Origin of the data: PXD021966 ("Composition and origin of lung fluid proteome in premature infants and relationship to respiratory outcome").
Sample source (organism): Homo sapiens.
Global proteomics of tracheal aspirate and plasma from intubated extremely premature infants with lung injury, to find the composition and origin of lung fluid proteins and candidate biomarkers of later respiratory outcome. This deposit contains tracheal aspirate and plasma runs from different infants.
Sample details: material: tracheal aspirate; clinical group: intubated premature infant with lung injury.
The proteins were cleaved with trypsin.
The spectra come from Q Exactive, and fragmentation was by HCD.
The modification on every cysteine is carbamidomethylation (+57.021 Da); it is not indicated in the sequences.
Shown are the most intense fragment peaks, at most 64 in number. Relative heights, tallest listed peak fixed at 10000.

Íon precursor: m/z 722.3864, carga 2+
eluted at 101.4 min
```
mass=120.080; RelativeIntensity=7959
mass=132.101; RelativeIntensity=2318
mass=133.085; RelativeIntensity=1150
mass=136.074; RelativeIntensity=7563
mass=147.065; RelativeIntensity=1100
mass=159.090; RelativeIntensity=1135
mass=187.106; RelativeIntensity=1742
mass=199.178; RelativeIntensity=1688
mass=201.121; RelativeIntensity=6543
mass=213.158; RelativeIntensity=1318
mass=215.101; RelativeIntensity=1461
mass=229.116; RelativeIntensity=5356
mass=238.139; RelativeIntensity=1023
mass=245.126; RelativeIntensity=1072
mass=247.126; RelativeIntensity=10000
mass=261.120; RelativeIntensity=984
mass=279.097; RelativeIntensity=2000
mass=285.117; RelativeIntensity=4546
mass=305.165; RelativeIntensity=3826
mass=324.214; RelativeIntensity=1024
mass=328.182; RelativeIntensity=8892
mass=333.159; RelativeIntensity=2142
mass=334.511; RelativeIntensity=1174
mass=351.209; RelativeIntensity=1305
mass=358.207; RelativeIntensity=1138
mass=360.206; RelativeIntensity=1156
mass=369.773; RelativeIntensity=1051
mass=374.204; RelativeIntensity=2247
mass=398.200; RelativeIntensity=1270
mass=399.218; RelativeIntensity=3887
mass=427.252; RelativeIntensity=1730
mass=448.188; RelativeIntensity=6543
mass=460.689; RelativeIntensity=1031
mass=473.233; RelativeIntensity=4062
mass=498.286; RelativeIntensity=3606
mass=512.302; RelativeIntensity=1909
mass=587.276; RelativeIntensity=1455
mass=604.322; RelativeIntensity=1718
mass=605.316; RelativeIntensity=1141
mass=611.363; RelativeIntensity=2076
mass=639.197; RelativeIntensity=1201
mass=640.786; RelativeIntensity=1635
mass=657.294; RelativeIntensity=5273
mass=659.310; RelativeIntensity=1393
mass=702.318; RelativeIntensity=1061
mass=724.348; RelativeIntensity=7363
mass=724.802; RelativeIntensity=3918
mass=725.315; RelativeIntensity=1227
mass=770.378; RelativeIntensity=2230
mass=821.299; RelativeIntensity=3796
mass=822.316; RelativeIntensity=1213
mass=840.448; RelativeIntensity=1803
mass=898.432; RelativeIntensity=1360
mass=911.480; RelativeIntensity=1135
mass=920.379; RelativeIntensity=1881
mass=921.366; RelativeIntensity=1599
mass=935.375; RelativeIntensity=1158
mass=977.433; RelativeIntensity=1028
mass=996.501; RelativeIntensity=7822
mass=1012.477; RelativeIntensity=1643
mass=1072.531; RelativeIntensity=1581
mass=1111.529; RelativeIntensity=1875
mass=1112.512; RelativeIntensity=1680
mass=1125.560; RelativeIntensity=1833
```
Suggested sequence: VDIVAINDPFIDL, 99%
Modified residues: none; Formula: C67H106N14O21; Calculated monoisotopic mass: 1442.7657 Da; Cleavages seen: 9 of 12; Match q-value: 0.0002; Organism: Homo sapiens; Observed mass: 1442.758 Da; Termini: one end was not made by the enzyme
Assigned peaks:
m/z 120.080: imm(F)
m/z 132.101: y(1)
m/z 187.106: a(2)
m/z 215.101: b(2)
m/z 229.116: y(2)-H2O
m/z 247.126: y(2)
m/z 328.182: b(3)
m/z 358.207: PFI internal
m/z 360.206: y(3)
m/z 399.218: DIVA internal
m/z 427.252: b(4)
m/z 473.233: DPFI internal
m/z 498.286: b(5)
m/z 604.322: y(5)
m/z 611.363: b(6)
m/z 840.448: b(8)